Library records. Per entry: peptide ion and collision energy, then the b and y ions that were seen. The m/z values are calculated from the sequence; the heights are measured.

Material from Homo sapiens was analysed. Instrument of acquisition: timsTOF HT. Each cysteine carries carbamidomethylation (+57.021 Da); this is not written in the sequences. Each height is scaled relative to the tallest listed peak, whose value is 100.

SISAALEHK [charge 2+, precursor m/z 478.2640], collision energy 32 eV
(284.172,26.9) = y2
(288.155,11.8) = b3
(359.193,1.9) = b4
(413.214,5.1) = y3
(430.230,4.6) = b5
(526.298,24.7) = y4
(543.314,2.5) = b6
(597.336,18.5) = y5
(668.373,11.2) = y6
(755.405,100.0) = y7
(809.415,2.7) = b8
(868.489,3.5) = y8

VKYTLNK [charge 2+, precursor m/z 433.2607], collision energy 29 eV
(261.156,100.0) = y2
(374.240,55.8) = y3
(475.287,82.6) = y4
(605.366,45.3) = b5
(638.351,87.2) = y5
(766.446,65.1) = y6

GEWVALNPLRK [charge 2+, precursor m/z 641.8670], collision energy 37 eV
(303.214,23.0) = y2
(373.151,100.0) = b3
(416.298,24.7) = y3
(472.219,18.2) = b4
(513.351,82.1) = y4
(543.256,31.3) = b5
(627.394,37.5) = y5
(656.340,16.1) = b6
(740.478,92.8) = y6
(811.515,29.6) = y7
(910.583,58.7) = y8
(1096.663,32.3) = y9
(1136.621,17.2) = b10

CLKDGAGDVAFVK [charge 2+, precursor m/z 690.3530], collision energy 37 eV
(246.181,45.0) = y2
(274.122,50.0) = b2
(393.250,58.3) = y3
(402.217,88.3) = b3
(464.287,82.5) = y4
(517.244,73.3) = b4
(563.355,29.2) = y5
(645.302,43.3) = b6
(702.324,64.2) = b7
(735.404,81.7) = y7
(806.441,27.5) = y8
(817.351,100.0) = b8
(863.462,48.3) = y9
(916.419,29.2) = b9
(978.489,42.5) = y10
(987.456,69.2) = b10
(1106.584,50.8) = y11
(1134.525,40.0) = b11

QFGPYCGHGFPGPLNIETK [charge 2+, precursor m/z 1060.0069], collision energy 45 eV
(333.156,61.4) = b3
(377.203,100.0) = y3
(490.287,52.3) = y4
(593.272,70.5) = b5
(871.488,39.8) = y8
(947.383,43.2) = b8
(968.541,65.9) = y9
(1151.473,30.7) = b10
(1172.631,45.5) = y11

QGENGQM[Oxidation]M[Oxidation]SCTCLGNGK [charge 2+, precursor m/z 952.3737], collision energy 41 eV
(318.177,85.0) = y3
(375.199,89.3) = y4
(486.194,100.0) = b5
(488.283,37.6) = y5
(614.253,94.6) = b6
(648.313,39.8) = y6
(749.361,46.2) = y7
(909.392,75.3) = y8
(995.356,49.5) = b9
(996.424,76.4) = y9
(1256.434,96.8) = b11
(1290.495,62.4) = y11
(1589.618,30.1) = y14

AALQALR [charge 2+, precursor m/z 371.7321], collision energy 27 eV
(288.203,46.8) = y2
(359.240,46.8) = y3
(384.224,33.0) = b4
(487.299,100.0) = y4
(600.383,25.0) = y5
(671.420,52.1) = y6

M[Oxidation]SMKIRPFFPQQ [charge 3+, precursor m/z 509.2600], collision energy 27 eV
(275.135,40.6) = y2
(382.201,72.3) = b6^2+
(494.210,86.5) = b4
(504.262,53.4) = b8^2+
(577.796,48.0) = b9^2+
(626.323,100.0) = b10^2+
(690.352,50.7) = b11^2+
(763.377,23.6) = y6
(1007.516,39.9) = b8
(1154.585,23.6) = b9